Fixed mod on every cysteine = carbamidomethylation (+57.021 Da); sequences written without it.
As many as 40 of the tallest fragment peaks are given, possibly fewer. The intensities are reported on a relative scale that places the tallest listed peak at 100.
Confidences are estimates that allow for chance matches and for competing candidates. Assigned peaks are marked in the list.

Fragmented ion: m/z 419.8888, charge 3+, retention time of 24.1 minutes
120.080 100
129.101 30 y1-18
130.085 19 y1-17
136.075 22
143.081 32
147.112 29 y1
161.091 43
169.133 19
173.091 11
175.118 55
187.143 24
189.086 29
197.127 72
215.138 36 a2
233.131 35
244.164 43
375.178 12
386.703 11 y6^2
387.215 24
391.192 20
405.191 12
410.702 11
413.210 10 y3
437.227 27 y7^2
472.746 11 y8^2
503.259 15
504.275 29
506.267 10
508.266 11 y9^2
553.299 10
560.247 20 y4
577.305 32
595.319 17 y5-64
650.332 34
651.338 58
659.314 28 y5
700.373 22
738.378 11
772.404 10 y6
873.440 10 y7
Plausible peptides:
* ELAATLVM[+15.9949]HEK - very strong
Mods: oxidation on M8
Mass error: +0.9 ppm
Matched intensity: 25%
Cleavages seen: 8 of 10
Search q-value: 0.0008
Observed mass: 1256.645 Da
Stretches of unproven order: E1-L2, H9-E10

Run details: The origin of the sample is Caenorhabditis elegans. Recorded for this sample: material: embryos; treatment: heat stress (26 °C); extract: GFP-Trap immunoprecipitation. Digestion enzyme: trypsin. Instrument and fragmentation method: Orbitrap Exploris 480, HCD.